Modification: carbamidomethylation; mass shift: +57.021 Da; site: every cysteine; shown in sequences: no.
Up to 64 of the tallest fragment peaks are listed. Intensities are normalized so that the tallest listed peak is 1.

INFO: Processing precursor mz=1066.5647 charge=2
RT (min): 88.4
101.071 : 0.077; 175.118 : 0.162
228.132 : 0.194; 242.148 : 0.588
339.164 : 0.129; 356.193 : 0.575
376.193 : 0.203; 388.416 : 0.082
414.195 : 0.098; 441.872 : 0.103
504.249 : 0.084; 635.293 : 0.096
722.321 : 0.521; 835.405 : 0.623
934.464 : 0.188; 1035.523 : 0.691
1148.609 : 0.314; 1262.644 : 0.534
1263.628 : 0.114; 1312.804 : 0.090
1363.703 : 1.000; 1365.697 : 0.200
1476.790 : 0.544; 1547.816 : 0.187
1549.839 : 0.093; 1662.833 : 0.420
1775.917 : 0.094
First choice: LQNLDALTNLTVLSMQSNR selected as M+1, good
Modifications: none
Formula: C89H155N27O31S
Theoretical neutral mass: 2130.1103 Da
Cleavages seen: 16 of 18
Protein: Protein phosphatase 1 regulatory subunit 7 (PPP1R7, Q15435)
Taxon: Homo sapiens
Observed mass: 2131.115 Da (M+1 peak)
Peak identities:
101.07,imm. Q
175.12,y1
228.13,int NL
242.15,b2
339.16,b3-NH3
356.19,b3
376.19,y3
414.20,int NLDA
504.25,y4
635.29,y5
722.32,y6
835.41,y7
934.46,y8
1035.52,y9
1148.61,y10
1262.64,y11
1363.70,y12
1476.79,y13
1547.82,y14
1662.83,y15
1775.92,y16

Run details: The material is from Homo sapiens. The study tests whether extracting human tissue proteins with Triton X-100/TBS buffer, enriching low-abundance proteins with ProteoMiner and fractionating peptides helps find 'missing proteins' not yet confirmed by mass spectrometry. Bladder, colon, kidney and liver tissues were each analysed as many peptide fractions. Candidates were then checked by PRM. Recorded for this sample: material: liver tissue; method: LC-MS/MS, Q Exactive HF. The peptides come from proteins digested with trypsin. Dissociation method: HCD.